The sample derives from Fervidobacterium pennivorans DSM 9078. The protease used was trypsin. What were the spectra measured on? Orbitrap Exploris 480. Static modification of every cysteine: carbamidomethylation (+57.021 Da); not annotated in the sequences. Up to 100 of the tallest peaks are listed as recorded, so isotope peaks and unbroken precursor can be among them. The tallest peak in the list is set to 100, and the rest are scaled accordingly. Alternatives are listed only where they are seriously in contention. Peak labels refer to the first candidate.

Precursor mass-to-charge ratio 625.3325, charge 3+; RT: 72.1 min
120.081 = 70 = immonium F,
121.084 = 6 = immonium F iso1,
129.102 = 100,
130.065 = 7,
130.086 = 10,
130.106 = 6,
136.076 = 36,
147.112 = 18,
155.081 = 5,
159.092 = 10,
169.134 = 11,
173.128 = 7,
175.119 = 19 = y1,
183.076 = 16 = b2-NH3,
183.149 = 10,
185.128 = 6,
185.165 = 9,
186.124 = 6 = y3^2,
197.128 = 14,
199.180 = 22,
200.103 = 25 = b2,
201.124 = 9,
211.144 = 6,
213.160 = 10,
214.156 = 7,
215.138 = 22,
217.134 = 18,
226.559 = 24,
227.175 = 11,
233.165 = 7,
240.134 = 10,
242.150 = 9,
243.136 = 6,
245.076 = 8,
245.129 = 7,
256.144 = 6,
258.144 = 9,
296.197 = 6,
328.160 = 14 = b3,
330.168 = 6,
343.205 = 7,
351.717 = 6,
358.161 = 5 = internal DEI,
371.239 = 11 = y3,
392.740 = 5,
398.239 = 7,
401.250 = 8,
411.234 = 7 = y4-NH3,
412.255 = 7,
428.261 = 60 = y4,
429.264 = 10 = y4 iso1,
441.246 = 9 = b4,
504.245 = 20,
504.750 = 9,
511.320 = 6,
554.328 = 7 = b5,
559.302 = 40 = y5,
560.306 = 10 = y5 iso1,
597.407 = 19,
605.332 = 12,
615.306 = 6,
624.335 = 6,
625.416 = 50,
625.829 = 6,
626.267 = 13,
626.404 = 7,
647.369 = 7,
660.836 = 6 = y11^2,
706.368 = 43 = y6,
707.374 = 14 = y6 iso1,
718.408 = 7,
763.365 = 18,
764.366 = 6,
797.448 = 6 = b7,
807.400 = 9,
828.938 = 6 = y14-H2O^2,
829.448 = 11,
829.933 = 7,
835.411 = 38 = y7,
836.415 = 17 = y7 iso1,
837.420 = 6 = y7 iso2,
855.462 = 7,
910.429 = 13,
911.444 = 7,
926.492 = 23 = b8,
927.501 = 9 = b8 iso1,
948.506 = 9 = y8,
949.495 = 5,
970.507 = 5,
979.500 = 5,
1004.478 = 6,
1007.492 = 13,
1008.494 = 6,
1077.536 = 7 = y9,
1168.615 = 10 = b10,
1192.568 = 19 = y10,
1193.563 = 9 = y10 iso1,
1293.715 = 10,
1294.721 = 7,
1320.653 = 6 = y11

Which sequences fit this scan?
#1 AQQLLKDEIEFMGPVR (prob. 99%)

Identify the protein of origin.
Flagellar motor switch protein FliG (Ferpe_1047, H9UCB1), residues 283 to 298.

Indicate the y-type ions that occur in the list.
y1, y3, y4, y5, y6, y7, y8, y9, y10 and y11.